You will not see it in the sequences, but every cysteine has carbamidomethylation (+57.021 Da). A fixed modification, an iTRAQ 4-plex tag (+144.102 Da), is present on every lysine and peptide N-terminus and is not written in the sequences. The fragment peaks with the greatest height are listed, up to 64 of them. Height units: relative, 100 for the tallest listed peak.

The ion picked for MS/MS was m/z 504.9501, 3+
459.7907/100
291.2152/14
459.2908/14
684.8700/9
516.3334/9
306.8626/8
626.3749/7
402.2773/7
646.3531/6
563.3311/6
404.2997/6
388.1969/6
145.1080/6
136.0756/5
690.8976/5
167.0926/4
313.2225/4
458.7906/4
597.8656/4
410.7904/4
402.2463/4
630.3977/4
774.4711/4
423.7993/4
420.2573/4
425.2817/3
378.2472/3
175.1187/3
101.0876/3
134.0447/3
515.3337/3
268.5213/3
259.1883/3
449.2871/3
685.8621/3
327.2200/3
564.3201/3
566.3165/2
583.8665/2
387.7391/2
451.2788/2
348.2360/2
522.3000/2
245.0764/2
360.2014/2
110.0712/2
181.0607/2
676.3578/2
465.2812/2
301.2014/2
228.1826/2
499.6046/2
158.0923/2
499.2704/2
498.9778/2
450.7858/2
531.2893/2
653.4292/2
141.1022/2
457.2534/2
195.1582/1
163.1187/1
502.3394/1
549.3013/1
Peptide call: GGEPNQRPELK, high
Chemical formula: C59[13C]6H109N19[15N]2O20
Explained intensity: 12%
Cleavages seen: 4 of 10
Protein match: Dystroglycan 1 (DAG1, Q14118)
Protein's organism: Homo sapiens
Observed mass: 1511.828 Da
Interpreted peaks:
y1 291.22
a3 360.20
b3 388.20
y2 404.30
y3-H2O 515.33
y8++ 563.33
y4 630.40

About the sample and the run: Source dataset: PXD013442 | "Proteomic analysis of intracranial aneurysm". This sample is of Homo sapiens origin. Conditions of this sample: material: brain vessel tissue; groups in itraq mix: control and three intracranial aneurysm subgroups (pooled). The digesting enzyme was trypsin. Run on LTQ Orbitrap, fragmented with HCD.